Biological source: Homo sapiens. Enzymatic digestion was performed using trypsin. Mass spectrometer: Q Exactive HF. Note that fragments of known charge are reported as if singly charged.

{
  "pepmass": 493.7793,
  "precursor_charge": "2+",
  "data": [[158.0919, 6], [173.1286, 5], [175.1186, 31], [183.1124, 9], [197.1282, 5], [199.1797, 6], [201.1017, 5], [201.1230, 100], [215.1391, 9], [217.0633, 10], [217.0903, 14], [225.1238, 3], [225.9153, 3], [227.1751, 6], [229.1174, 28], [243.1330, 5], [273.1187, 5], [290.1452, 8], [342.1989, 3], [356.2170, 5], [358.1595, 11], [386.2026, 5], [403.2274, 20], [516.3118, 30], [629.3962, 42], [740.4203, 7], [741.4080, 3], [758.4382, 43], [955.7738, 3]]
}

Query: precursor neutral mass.
The calculation (m/z − 1.00728) × 2 returns 985.544 Da.

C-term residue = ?
R = arginine.

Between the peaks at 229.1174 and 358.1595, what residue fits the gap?
A residue mass of 129.0426, that of glutamate (E), matches the observed gap of 129.0421.

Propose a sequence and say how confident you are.
DLELLLDR, confident

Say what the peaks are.
158.0919 y1-NH3, 175.1186 y1, 199.1797 int. LL-CO, 201.1230 a2, 215.1391 int. LE-CO, 225.1238 int. LE-H2O, 227.1751 int. LL, 229.1174 b2, 243.1330 int. LE, 273.1187 y2-NH3, 290.1452 y2, 342.1989 int. LLD, 356.2170 int. LEL, 358.1595 b3, 386.2026 y3-NH3, 403.2274 y3, 516.3118 y4, 629.3962 y5, 740.4203 y6-H2O, 741.4080 y6-NH3, 758.4382 y6